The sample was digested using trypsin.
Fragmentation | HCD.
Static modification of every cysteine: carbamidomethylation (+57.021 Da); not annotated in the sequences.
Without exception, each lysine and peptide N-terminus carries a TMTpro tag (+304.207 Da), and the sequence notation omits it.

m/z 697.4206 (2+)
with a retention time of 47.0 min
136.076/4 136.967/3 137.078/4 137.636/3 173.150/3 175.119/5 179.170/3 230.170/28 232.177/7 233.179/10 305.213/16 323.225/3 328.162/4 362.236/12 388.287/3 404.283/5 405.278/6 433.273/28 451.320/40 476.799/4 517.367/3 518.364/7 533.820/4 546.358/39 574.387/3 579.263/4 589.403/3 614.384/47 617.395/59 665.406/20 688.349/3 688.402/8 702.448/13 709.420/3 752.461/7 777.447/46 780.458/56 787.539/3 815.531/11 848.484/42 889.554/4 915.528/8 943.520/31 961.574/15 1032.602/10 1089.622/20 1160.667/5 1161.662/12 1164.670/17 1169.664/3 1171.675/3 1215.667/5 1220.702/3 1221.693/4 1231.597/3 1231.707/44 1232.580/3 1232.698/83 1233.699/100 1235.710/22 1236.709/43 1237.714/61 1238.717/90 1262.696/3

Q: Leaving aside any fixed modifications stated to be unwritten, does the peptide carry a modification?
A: No, none.

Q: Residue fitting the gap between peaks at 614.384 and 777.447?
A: The observed gap, 163.063, agrees with the residue mass of tyrosine (Y), 163.063.

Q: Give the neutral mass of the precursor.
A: Applying (m/z − 1.00728) × 2 yields 1392.827 Da.

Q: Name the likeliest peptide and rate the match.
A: GALAYYK
Chance of being right: 0.99

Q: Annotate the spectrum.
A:
Imm-Y	136.076
cleaved tag	305.213
b1	362.236
a2	405.278
b2	433.273
y1	451.320
a3	518.364
b3	546.358
a4	589.403
y2	614.384
b4	617.395
a5	752.461
y3	777.447
b5	780.458
y4	848.484
a6	915.528
b6	943.520
y5	961.574
y6	1032.602

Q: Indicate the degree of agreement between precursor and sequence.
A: With a calculated m/z of 697.4204, the error comes to +0.3 ppm.

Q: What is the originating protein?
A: RNA polymerase-associated protein CTR9 homolog (Ctr9, Q62018), residues 181 to 187.